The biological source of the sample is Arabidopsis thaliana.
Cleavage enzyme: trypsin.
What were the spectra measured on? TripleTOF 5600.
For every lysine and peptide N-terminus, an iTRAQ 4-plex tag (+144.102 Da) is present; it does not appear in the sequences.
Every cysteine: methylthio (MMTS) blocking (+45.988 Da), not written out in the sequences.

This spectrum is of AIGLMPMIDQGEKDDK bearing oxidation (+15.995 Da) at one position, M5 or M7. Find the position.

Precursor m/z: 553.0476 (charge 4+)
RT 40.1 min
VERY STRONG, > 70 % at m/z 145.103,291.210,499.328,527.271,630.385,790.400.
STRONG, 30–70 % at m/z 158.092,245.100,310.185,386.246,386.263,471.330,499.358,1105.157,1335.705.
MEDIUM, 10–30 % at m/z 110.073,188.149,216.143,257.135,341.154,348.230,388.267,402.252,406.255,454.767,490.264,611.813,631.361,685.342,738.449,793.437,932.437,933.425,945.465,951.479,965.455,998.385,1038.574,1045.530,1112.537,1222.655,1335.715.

Take y11³⁺ at 527.271, b5 at 630.385 and y11²⁺ at 790.400: this evidence fits M7 and not M5. The modification resides on M7; written in full, AIGLMPM(ox)IDQGEKDDK.

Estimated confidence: 98%
Peak labels: y1 = 291.21, y6²⁺ = 490.26, y8²⁺ = 611.81, y9 = 1335.71, y11²⁺ = 790.40, y11³⁺ = 527.27, b1 = 216.14, b3 = 386.25, b4 = 499.33, b5 = 630.39, b9-CH4SO = 1038.57, b15-NH3²⁺ = 951.48, a1 = 188.15